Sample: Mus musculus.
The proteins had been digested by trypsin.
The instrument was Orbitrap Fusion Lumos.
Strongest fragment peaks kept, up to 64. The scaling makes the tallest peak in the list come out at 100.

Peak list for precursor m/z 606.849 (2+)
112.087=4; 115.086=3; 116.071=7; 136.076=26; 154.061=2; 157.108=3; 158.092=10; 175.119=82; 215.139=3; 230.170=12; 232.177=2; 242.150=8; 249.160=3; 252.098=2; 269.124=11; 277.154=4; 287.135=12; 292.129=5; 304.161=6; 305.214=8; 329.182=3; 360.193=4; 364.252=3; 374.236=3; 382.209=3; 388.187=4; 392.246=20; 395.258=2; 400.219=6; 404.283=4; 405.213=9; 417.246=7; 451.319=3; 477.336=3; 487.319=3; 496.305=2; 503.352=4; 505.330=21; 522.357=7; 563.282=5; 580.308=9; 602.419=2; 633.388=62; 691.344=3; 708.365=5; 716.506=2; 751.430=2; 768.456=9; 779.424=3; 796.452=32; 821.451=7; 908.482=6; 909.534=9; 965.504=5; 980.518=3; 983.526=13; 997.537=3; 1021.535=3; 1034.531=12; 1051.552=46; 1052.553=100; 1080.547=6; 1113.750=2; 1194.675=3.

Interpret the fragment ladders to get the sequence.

Precursor record: m/z 606.849 | charge 2+ | neutral mass 1211.683 Da.

Here is the y series, read from the C-terminus and starting from water plus a proton (19.018):
y1 175.119: +156.101 = R
y2 304.161: +129.042 = E
y3 417.246: +113.085 = L/I
y4 580.308: +163.062 = Y
y5 708.365: +128.057 = Q
y6 821.451: +113.086 = L/I
From the final y ion to the whole peptide (MH+): 391.24 = S with the terminal +304.21

With a proton (1.007) as the starting point, the b ladder from the N-terminus reads:
b1 392.246: +391.239 = S with the terminal +304.21
b2 505.330: +113.084 = L/I
b3 633.388: +128.058 = Q
b4 796.452: +163.064 = Y
b5 909.534: +113.082 = L/I
Remaining mass between the last b ion and MH+ - H2O: 285.15 = perhaps E + R, or V + W (order unknown)

The matched peptide is (+304.21)-SLQYLER, calculated mass 1211.683 Da. These steps cannot tell L from I.

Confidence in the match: probable
Not ruled out: (+304.21)-SLQYIER, outside chance
Ion assignments, taking the likeliest candidate:
- y1+, 175.119
- y2+, 304.161
- y3+, 417.246
- y4+, 580.308
- y5+, 708.365
- y6+, 821.451
- b1+, 392.246
- b2+, 505.330
- b3+, 633.388
- b4+, 796.452
- b5+, 909.534
- y1-H2O+, 157.108
- y1-NH3+, 158.092
- y2-NH3+, 287.135
- y3-NH3+, 400.219
- y4-NH3+, 563.282
- y5-NH3+, 691.344
- b2-H2O+, 487.319
- b4-NH3+, 779.424
- a1+, 364.252
- a2+, 477.336
- a4+, 768.456
- internal-LQ, 242.150
- internal-YL-CO, 249.160
- internal-YL, 277.154
- internal-QY, 292.129
- internal-LQY, 405.213
- imm. R-NH3, 112.087
- imm. Y, 136.076
- cleaved tag, 305.214